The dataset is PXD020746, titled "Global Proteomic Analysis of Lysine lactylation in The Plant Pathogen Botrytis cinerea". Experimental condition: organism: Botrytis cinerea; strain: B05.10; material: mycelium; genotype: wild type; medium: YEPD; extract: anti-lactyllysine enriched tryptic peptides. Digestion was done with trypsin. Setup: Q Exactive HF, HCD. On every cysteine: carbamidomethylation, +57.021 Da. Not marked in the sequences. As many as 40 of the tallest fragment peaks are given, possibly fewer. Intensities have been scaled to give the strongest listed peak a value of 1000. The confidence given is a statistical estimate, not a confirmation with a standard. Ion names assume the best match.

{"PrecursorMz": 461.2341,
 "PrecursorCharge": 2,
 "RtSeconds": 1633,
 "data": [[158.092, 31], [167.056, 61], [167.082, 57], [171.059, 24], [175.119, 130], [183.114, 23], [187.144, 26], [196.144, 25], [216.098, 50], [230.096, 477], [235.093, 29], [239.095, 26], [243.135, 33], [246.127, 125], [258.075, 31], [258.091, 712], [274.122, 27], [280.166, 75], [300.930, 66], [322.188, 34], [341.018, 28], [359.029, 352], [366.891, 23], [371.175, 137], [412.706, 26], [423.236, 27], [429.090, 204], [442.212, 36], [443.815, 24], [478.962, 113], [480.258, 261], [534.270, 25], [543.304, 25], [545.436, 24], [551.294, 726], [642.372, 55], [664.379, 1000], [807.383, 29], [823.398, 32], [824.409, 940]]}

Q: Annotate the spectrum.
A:
- 158.092: y(1)-NH3
- 175.119: y(1)
- 230.096: a(2)
- 246.127: internal CL-CO
- 258.091: b(2)
- 274.122: internal CL
- 322.188: y(2)
- 371.175: b(3)
- 412.706: y(7)^2
- 423.236: y(3)
- 442.212: b(4)
- 480.258: y(4)
- 534.270: y(5)-NH3
- 551.294: y(5)
- 664.379: y(6)
- 807.383: y(7)-NH3
- 824.409: y(7)

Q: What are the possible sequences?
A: PCLAGTFR (0.99)